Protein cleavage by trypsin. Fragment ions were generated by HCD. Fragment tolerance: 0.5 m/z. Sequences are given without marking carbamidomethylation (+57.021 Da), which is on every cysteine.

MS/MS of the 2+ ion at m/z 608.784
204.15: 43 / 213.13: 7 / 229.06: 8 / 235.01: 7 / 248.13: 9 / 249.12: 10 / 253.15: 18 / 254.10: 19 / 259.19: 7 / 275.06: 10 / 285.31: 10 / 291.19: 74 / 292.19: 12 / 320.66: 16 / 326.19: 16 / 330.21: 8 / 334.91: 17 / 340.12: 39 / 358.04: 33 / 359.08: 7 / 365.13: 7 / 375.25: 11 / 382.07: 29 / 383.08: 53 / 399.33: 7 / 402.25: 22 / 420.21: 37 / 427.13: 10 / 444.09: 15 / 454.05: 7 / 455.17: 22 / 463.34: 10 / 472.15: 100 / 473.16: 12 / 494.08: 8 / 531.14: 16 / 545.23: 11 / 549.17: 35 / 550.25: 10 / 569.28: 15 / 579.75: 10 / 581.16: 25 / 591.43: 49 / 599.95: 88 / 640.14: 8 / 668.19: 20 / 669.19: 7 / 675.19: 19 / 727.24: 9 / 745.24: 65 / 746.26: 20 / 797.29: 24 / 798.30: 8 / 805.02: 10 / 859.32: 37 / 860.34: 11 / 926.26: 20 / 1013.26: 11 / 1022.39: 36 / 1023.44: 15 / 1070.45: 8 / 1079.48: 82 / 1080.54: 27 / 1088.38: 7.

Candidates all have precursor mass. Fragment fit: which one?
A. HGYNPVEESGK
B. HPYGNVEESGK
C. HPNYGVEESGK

HGYNPVEESGK, candidate A. Ion matches (b and y): 21 for A, 19 for B and 17 for C.

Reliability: secure, 99%
Fragment ions: 204.15 = y2, 275.06 = y5++, 291.19 = y3, 330.21 = a3, 340.12 = b3-H2O, 358.04 = b3, 359.08 = b3 13C, 399.33 = b7++, 420.21 = y4, 444.09 = a4, 454.05 = b4-H2O, 455.17 = b4-NH3, 472.15 = b4, 473.16 = b4 13C, 531.14 = y5-H2O or y10-H2O++, 549.17 = y5, 550.25 = y5 13C, 569.28 = b5, 599.95 = p-H2O++, 640.14 = a6, 668.19 = b6, 669.19 = b6 13C, 727.24 = y7-H2O, 745.24 = y7, 746.26 = y7 13C, 797.29 = b7, 798.30 = b7 13C, 859.32 = y8, 860.34 = y8 13C, 926.26 = b8, 1013.26 = b9, 1022.39 = y9, 1023.44 = y9 13C, 1070.45 = b10, 1079.48 = y10, 1080.54 = y10 13C